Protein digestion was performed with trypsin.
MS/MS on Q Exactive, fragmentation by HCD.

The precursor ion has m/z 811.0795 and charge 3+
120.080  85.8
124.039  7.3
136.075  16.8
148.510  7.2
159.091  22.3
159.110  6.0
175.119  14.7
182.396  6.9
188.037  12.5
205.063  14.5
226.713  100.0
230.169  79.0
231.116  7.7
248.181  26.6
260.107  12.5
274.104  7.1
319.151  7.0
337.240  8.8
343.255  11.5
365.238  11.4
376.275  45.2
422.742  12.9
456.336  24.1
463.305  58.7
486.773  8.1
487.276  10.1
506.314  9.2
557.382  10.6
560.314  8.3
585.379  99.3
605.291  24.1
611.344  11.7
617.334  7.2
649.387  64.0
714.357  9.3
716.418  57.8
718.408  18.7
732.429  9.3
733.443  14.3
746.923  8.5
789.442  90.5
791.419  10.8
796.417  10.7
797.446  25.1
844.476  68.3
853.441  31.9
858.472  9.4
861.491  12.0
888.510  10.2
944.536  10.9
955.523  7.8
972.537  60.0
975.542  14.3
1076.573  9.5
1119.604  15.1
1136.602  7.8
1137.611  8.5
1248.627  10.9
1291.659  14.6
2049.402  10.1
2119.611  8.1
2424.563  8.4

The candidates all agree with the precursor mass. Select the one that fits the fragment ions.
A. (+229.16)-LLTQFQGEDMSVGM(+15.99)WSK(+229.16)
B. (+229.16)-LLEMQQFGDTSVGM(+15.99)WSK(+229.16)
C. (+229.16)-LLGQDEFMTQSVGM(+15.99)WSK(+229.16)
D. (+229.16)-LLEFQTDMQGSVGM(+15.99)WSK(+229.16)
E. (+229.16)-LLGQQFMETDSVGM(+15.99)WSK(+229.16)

Answer: B
b and y ions matched: 8 for A, 13 for B, 7 for C, 10 for D and 7 for E.

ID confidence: 99%
Annotation: 120.080 (imm F); 159.091 (imm W); 205.063 (internal-GM(+15.99)); 230.169 (cleaved tag); 260.107 (internal-MQ); 274.104 (internal-GDT); 343.255 (b1); 376.275 (y1); 456.336 (b2); 463.305 (y2); 557.382 (a3); 585.379 (b3); 649.387 (y3); 716.418 (b4); 732.429 (y4-CH4SO); 789.442 (y5-CH4SO); 796.417 (y4); 844.476 (b5); 853.441 (y5); 888.510 (y6-CH4SO); 944.536 (a6); 972.537 (b6); 975.542 (y7-CH4SO); 1119.604 (b7); 1248.627 (y10-CH4SO); 1291.659 (b9)